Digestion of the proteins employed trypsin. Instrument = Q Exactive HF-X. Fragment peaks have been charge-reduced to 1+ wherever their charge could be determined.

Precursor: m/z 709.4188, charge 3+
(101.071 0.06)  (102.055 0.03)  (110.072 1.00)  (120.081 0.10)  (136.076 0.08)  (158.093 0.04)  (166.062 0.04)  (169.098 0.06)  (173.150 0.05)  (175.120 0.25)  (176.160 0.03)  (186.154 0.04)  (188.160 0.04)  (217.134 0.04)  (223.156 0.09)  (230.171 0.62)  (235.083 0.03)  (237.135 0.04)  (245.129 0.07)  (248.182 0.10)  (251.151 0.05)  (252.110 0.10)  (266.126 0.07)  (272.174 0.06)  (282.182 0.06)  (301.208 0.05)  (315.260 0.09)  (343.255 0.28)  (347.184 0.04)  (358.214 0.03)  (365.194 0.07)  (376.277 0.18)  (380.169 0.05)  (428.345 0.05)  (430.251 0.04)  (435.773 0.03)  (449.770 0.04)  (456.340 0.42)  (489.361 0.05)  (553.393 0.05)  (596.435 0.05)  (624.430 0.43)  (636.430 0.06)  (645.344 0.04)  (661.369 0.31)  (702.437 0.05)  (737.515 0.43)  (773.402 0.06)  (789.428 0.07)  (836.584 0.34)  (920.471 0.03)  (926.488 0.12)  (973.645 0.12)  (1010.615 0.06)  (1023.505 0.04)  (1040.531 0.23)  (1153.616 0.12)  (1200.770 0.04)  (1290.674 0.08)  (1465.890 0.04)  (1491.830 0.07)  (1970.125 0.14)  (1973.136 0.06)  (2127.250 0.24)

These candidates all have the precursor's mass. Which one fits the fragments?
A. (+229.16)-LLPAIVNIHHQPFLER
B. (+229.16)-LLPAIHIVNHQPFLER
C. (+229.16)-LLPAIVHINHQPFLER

C = (+229.16)-LLPAIVHINHQPFLER.

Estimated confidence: very strong, 99%
Interpreted peaks:
- imm(Q), 101.071
- imm(E), 102.055
- imm(H), 110.072
- imm(F), 120.081
- y1-NH3, 158.093
- internal PA, 169.098
- y1, 175.120
- internal PF-CO, 217.134
- internal HI-CO, 223.156
- intact tag, 230.171
- internal VH, 237.135
- internal PF, 245.129
- internal HI, 251.151
- internal NH, 252.110
- internal HQ, 266.126
- internal LPA, 282.182
- a1, 315.260
- b1, 343.255
- internal PFL, 358.214
- internal HIN, 365.194
- internal NHQ, 380.169
- a2, 428.345
- b2, 456.340
- b3, 553.393
- a4, 596.435
- b4, 624.430
- y5, 661.369
- b5, 737.515
- y6, 789.428
- b6, 836.584
- y7, 926.488
- b7, 973.645
- y8-NH3, 1023.505
- y8, 1040.531
- y9, 1153.616
- b9, 1200.770
- y10, 1290.674
- b11, 1465.890